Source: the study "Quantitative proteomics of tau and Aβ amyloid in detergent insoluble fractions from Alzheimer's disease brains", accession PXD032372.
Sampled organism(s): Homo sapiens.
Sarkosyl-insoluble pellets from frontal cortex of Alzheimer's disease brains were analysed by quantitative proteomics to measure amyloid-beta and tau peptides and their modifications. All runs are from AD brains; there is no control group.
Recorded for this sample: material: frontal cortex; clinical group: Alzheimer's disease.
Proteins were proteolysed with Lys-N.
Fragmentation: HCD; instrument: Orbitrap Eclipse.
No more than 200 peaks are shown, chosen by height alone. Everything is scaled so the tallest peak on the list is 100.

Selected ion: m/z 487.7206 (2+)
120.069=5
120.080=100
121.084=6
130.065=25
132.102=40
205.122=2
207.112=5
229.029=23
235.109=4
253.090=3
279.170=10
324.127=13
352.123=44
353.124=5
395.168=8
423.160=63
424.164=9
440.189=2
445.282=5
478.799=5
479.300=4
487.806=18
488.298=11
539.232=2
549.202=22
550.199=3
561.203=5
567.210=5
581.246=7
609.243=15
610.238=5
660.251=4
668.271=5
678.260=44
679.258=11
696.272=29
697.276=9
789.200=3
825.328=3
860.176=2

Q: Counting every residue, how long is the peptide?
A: The peptide is 8 residues long.

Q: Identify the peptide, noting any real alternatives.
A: [+42.0106]-GDHAWSFL [99%]

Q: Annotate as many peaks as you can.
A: immonium F (120.08), b4 (423.16), b3 (352.12), b6-H2O (678.26), y1 (132.10), b6 (696.27), b5 (609.24), a3 (324.13), b6-H2O iso1 (679.26), y2 (279.17), b4 iso1 (424.16), b6 iso1 (697.28), a4 (395.17), a5 (581.25), immonium F iso1 (121.08), internal SF-CO (207.11), b3 iso1 (353.12), internal SF (235.11), b7-H2O (825.33)